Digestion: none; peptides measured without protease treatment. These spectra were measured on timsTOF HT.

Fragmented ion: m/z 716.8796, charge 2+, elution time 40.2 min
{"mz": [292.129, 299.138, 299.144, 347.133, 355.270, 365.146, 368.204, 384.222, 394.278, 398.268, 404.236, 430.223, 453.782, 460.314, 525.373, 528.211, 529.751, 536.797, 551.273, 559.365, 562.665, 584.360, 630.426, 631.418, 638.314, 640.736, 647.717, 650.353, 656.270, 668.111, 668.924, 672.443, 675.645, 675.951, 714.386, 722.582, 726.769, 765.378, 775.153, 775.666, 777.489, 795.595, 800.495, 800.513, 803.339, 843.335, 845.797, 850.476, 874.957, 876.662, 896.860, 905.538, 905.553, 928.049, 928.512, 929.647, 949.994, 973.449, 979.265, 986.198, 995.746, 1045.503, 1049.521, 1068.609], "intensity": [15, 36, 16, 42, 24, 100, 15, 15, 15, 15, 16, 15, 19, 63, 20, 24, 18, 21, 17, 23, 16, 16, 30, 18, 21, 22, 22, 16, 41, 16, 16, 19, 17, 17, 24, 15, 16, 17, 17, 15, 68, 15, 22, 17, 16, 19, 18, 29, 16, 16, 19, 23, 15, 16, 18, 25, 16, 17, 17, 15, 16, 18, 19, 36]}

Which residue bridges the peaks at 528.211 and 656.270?
Peak-to-peak difference 128.059; matches glutamine (Q), residue mass 128.059.

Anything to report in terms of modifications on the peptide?
Nope.

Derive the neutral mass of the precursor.
(m/z − 1.00728) × 2 = 1431.745 Da.

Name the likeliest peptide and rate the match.
NSYYQFGIKLLS
Confidence: high
Also possible: none found

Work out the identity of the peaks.
365.146,b3
777.489,y7
460.314,y4
347.133,b3-H2O
656.270,b5
1068.609,y9
630.426,y6
528.211,b4
355.270,internal IKL
843.335,b7-NH3
551.273,b9 2+
973.449,b8
803.339,b6